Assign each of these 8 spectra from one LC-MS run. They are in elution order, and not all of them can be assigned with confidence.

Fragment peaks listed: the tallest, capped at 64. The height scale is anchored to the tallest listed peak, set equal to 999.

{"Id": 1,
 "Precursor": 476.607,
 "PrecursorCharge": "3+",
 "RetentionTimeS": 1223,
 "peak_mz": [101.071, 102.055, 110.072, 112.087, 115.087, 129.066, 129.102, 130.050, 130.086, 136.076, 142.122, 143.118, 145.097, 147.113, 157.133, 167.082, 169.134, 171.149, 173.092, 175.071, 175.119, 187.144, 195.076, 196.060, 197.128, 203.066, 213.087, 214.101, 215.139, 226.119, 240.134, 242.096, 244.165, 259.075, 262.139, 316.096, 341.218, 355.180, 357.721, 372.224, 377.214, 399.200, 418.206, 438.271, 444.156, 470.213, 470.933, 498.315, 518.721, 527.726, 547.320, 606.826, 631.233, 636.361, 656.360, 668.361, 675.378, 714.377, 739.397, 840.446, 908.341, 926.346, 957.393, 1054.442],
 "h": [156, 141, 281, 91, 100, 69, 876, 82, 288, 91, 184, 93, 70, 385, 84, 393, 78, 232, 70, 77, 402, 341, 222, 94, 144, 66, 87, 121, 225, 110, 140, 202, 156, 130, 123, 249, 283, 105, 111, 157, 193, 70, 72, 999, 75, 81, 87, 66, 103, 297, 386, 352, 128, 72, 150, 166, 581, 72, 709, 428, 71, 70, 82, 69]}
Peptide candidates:
1. VVTREEAQALRR	possible
Precursor neutral mass: 1426.799 Da
Marked peaks: 101.071 [imm Q]; 102.055 [imm E]; 112.087 [imm R-17]; 171.149 [a2]; 175.119 [y1]; 357.721 [y6(2+)]; 470.933 [parent-17(3+)]; 498.315 [y4-17]; 606.826 [y10-17(2+)]; 656.360 [y11-17(2+)]; 714.377 [b6]

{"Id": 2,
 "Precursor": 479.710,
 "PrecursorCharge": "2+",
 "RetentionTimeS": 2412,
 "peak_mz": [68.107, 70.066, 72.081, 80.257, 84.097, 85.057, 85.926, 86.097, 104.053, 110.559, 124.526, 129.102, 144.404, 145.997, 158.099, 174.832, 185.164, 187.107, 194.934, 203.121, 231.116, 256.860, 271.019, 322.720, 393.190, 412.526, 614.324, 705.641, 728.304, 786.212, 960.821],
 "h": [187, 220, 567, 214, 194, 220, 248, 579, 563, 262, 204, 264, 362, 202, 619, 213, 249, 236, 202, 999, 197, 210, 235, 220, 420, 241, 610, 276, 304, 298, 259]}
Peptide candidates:
1. MVGYDMSR	probable
Modifications: none
Chemical formula: C39H63N11O13S2
Monoisotopic mass: 957.4048 Da
Share of listed intensity explained: 30%
Bond coverage: 2 of 7
Protein: Sterol carrier protein 2 (SCP2, A0A671V0N2)
Precursor neutral mass: 957.405 Da
Stretches of unproven order: M1-V2, G3-D5, M6-R8
Marked peaks: 72.081 [imm V]; 104.053 [imm M]; 203.121 [a2]; 231.116 [b2]; 393.190 [y3]; 728.304 [y6]

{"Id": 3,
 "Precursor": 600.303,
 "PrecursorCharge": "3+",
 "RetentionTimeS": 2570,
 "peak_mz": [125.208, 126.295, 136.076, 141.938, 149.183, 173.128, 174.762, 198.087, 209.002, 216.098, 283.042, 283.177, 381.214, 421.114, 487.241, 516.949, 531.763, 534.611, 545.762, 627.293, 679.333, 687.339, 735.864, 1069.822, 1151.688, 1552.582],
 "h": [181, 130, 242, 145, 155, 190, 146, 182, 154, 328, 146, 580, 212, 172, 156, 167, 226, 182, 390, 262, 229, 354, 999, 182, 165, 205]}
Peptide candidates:
1. AGSLPPGTTEEQLHYAK	probable
Modifications: none
Chemical formula: C79H123N21O27
Monoisotopic mass: 1797.8897 Da
Share of listed intensity explained: 36%
Bond coverage: 4 of 16
Protein: Sidoreflexin (SFXN2, A0A671X6B9)
Precursor neutral mass: 1797.887 Da
Stretches of unproven order: A1-S3, P6-H14, Y15-K17
Marked peaks: 136.076 [imm Y]; 198.087 [b3-18]; 216.098 [b3]; 381.214 [y3]; 687.339 [y12(2+)]; 735.864 [y13(2+)]

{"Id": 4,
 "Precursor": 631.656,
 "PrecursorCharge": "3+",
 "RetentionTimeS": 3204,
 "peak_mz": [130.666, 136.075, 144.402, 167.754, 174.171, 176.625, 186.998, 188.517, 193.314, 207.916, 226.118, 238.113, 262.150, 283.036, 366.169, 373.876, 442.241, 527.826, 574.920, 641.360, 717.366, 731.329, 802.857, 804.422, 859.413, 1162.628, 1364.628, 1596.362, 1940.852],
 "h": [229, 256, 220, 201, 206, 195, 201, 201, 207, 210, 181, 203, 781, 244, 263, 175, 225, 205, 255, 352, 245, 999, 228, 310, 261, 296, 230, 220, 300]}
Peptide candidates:
1. ERIIEYMVKPQEDSR	probable
Modifications: none
Chemical formula: C81H133N23O27S
Monoisotopic mass: 1891.9462 Da
Share of listed intensity explained: 42%
Bond coverage: 4 of 14
Protein: Formimidoyltransferase-cyclodeaminase (FTCD, A0A671YZ77)
Precursor neutral mass: 1891.946 Da
Stretches of unproven order: E1-E5, M7-K9, P10-D13, S14-R15
Marked peaks: 136.075 [imm Y]; 226.118 [int. PQ]; 262.150 [y2]; 366.169 [y6(2+)]; 641.360 [b5]; 731.329 [y6]; 804.422 [b6]; 1162.628 [b9]

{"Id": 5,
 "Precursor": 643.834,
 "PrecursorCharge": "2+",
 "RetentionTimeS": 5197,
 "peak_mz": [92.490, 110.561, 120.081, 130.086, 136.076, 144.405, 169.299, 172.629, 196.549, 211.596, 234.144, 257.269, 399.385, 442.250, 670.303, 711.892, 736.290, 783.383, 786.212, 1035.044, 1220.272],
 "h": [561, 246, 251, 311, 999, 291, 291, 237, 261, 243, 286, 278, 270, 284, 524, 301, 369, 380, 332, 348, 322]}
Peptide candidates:
1. (-17.03)-QLERC(+57.02)LRNSK	probable
Modifications: cyclisation to pyroglutamate on the N-terminus and carbamidomethylation on C5
Chemical formula: C52H91N19O17S
Monoisotopic mass: 1285.6561 Da
Share of listed intensity explained: 20%
Bond coverage: 3 of 9
Protein: Exosome complex component RRP45 (EXOSC9, A0A671YY20)
Precursor neutral mass: 1285.653 Da
Stretches of unproven order: Q1-C5, R7-N8, S9-K10
Marked peaks: 130.086 [y1-17]; 234.144 [y2]; 670.303 [b5]; 783.383 [b6]

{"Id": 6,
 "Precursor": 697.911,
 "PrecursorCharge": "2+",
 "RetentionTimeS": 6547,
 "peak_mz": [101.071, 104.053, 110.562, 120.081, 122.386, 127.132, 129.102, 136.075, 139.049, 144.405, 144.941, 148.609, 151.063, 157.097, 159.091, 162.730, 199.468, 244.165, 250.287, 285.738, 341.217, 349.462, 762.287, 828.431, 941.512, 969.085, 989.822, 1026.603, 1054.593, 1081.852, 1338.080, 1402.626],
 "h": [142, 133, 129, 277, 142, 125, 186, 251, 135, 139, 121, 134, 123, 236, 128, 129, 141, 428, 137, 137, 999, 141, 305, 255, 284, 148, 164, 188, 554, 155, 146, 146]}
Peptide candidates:
1. ARLDWSVLLPPK	probable
2. ARDLWSVLLPPK	unlikely
These differ by one swap of neighbours.
Modifications: none
Chemical formula: C66H107N17O16
Monoisotopic mass: 1393.8082 Da
Share of listed intensity explained: 44%
Bond coverage: 4 of 11
Protein: Neutral cholesterol ester hydrolase 1 (nceh1a, A0A671WPV2)
Precursor neutral mass: 1393.807 Da
Stretches of unproven order: A1-V7, P11-K12
Marked peaks, assuming the first: 129.102 [y1-18]; 159.091 [imm W]; 244.165 [y2]; 341.217 [y3]; 828.431 [b7]; 941.512 [b8]; 1026.603 [a9]; 1054.593 [b9]

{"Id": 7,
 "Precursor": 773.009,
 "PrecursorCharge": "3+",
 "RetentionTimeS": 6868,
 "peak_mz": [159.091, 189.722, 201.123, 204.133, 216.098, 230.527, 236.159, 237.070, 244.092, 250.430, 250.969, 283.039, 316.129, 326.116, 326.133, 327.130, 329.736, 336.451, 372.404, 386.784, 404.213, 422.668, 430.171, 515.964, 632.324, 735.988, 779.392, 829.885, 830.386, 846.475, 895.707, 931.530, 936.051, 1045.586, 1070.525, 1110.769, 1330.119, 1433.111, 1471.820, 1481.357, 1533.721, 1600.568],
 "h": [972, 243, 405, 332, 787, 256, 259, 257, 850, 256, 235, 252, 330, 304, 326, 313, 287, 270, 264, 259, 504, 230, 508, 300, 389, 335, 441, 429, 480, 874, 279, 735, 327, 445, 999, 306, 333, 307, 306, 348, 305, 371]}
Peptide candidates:
1. NEWETPDNFNPGHFLDAEGK	probable
Modifications: none
Chemical formula: C103H141N27O35
Monoisotopic mass: 2316.0083 Da
Share of listed intensity explained: 36%
Bond coverage: 7 of 19
Protein: Cytochrome P450, family 2, subfamily N, polypeptide 13 (LOC115592003, A0A671VYZ4)
Precursor neutral mass: 2316.005 Da
Stretches of unproven order: N1-E2, E4-N10, P11-H13, L15-D16, A17-E18, G19-K20
Marked peaks: 159.091 [imm W]; 204.133 [y2]; 216.098 [a2]; 244.092 [b2]; 327.130 [int. PDN]; 404.213 [y4]; 430.171 [b3]; 632.324 [y6]; 779.392 [y7]; 1070.525 [y10]

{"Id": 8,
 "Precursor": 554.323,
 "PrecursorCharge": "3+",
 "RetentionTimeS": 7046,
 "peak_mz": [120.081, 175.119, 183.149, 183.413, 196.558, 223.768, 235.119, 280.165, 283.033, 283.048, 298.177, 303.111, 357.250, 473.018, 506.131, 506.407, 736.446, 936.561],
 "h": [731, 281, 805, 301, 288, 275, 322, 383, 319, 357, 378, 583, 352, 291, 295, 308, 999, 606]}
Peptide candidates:
1. MGNIVPLSLPHITIR	probable
Modifications: none
Chemical formula: C75H129N21O19S
Monoisotopic mass: 1659.9494 Da
Share of listed intensity explained: 41%
Bond coverage: 4 of 14
Protein: Cytochrome P450, family 2, subfamily P, polypeptide 6 (LOC115591593, A0A671V956)
Precursor neutral mass: 1659.947 Da
Stretches of unproven order: M1-N3, I4-L7, S8-L9, P10-I14
Marked peaks: 175.119 [y1]; 280.165 [int. PLS-18]; 298.177 [int. PLS]; 303.111 [b3]; 736.446 [y6]; 936.561 [y8]

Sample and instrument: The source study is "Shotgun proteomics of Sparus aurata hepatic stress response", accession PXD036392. Source species: Sparus aurata. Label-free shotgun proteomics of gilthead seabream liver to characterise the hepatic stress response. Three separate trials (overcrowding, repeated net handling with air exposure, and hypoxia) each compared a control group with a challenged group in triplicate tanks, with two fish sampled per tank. Experimental condition: material: liver; trial: overcrowding; time: 54 days. Digestion protease: trypsin. The instrument was Q Exactive.